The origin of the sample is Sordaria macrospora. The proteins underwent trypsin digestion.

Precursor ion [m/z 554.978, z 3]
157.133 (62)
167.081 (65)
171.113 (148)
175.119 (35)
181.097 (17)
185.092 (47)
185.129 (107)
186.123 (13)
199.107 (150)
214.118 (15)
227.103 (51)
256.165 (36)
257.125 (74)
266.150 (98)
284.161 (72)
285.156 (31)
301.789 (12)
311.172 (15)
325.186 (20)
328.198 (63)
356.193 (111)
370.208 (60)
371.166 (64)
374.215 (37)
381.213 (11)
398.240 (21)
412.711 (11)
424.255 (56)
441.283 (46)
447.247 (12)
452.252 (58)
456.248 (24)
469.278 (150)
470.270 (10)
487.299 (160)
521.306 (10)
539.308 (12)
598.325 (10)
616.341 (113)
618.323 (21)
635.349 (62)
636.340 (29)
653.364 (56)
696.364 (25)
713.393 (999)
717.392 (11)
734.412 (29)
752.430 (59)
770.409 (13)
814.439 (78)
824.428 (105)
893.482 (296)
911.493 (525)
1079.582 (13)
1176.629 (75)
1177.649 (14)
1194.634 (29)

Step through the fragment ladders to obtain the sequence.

The uncharged mass of the precursor at m/z 554.978 (3+) is 1661.912 Da.

Starting from water plus a proton (19.018), the y series reads from the C-terminus:
y1 175.119: +156.101 = R
y3 374.215: +199.096 = possibly A + Q
y4 487.299: +113.084 = L/I
y5 616.341: +129.042 = E
y6 713.393: +97.052 = P
y7 814.439: +101.046 = T
y8 911.493: +97.054 = P
Step from the final y ion to the whole peptide (MH+): 751.43 = a gap of unknown composition

We read the b series from the N-terminus, starting from a proton (1.007):
b2 185.129: +184.122 = possibly A + L/I
b3 256.165: +71.036 = A
b4 370.208: +114.043 = N
b5 469.278: +99.070 = V
b7 653.364: +184.086 = possibly P + S
b8 752.430: +99.066 = V
b ion 1176.629: +424.199 = a gap of unknown composition

Together the steps give [184.122]ANV[184.086]VPTPEL[199.096]R, with each open stretch written as its mass. Each L may be isoleucine.

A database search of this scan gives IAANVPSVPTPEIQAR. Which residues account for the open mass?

184.122: IA, 184.121 by calculation
184.086: PS, 184.085 by calculation
199.096: QA, 199.096 by calculation
Peptide mass: 1661.910 Da (calculated).

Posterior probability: 99%
Annotated peaks: [(713.393, "y6+"), (911.493, "y8+"), (893.482, "y8-H2O+"), (487.299, "y4+"), (469.278, "b5+"), (199.107, "int PT"), (171.113, "int PT-CO"), (616.341, "y5+"), (356.193, "int AANV"), (185.129, "b2+"), (266.150, "int VPS-H2O"), (814.439, "y7+"), (1176.629, "b12+"), (257.125, "int AAN"), (284.161, "int VPS"), (167.081, "int PS-H2O"), (157.133, "a2+"), (635.349, "b7-H2O+"), (370.208, "b4+"), (752.430, "b8+"), (452.252, "b5-NH3+"), (653.364, "b7+"), (227.103, "int PE"), (185.092, "int PS"), (441.283, "a5+"), (374.215, "y3+"), (256.165, "b3+"), (175.119, "y1+"), (285.156, "int ANV"), (734.412, "b8-H2O+"), (636.340, "b7-NH3+"), (696.364, "y6-NH3+"), (456.248, "y8++"), (181.097, "int PT-H2O"), (214.118, "int NV"), (311.172, "int NVP"), (1079.582, "y10-H2O+"), (186.123, "int NV-CO"), (447.247, "y8-H2O++"), (381.213, "int PSVP"), (598.325, "y5-H2O+"), (470.270, "y4-NH3+")]